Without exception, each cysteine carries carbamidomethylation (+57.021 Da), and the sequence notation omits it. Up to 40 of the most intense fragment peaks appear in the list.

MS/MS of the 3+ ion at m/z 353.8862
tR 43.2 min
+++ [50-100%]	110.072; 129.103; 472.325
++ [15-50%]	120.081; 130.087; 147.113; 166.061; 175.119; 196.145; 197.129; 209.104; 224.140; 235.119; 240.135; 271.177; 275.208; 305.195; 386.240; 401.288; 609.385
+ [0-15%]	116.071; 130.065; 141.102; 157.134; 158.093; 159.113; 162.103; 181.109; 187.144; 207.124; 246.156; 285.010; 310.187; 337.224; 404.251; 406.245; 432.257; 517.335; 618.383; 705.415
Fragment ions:
147.113 → y1 +K
275.208 → y2 +K
404.251 → y3 +E
517.335 → y4 +L
618.383 → y5 +T
705.415 → y6 +S
129.103 → y1-H2O
130.087 → y1-NH3
386.240 → y3-H2O
224.140 → b2-H2O
337.224 → b3-H2O
Hits:
- QLLSTLEKK | 99%
Modified residues: none
Theoretical neutral mass: 1058.6336 Da
Mass error: +3.0 ppm
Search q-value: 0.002
From protein: Myosin-14 (Myh14, Q6URW6)
Precursor neutral mass: 1058.637 Da
Stretches of unproven order: Q1-L3

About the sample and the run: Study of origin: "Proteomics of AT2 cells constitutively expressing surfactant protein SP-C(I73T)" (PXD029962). The origin of the sample is Mus musculus. Sample conditions: strain: C57BL/6J; material: isolated lung alveolar type 2 cells; genotype: Sftpc I73T knock-in (I73T/CreERT). Enzymatic digestion was performed using trypsin. Instrument used: Q Exactive HF. Fragmentation used: HCD.